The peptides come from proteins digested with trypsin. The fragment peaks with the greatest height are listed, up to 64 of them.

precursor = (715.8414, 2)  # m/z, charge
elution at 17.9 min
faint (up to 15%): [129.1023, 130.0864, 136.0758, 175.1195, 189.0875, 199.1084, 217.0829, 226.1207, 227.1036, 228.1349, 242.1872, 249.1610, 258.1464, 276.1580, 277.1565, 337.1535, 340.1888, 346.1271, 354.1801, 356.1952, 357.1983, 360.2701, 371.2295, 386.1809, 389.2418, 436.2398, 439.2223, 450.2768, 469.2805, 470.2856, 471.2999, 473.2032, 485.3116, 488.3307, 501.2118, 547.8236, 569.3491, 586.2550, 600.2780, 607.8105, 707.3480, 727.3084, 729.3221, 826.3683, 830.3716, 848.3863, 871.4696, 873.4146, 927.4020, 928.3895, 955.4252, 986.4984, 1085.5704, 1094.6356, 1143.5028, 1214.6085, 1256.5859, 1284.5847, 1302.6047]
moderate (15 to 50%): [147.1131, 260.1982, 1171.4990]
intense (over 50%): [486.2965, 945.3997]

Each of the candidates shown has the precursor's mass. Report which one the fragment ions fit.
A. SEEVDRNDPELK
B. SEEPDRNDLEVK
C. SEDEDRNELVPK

A
Matched fragment ions of the b and y series: 18 for A, 7 for B and 5 for C.

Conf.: very high, 99%
Ion assignments: 147.11 (y1); 260.20 (y2); 389.24 (y3); 486.30 (y4); 871.47 (y7); 436.24 (y7++); 986.50 (y8); 1085.57 (y9); 1214.61 (y10); 607.81 (y10++); 217.08 (b2); 346.13 (b3); 830.37 (b7); 945.40 (b8); 473.20 (b8++); 1171.50 (b10); 586.26 (b10++); 1284.58 (b11); 129.10 (y1-H2O); 130.09 (y1-NH3); 242.19 (y2-H2O); 371.23 (y3-H2O); 189.09 (a2); 1143.50 (a10); 1256.59 (a11); 199.11 (int PE-CO); 227.10 (int PE); 340.19 (int PEL); 386.18 (int DRN); 501.21 (int DRND)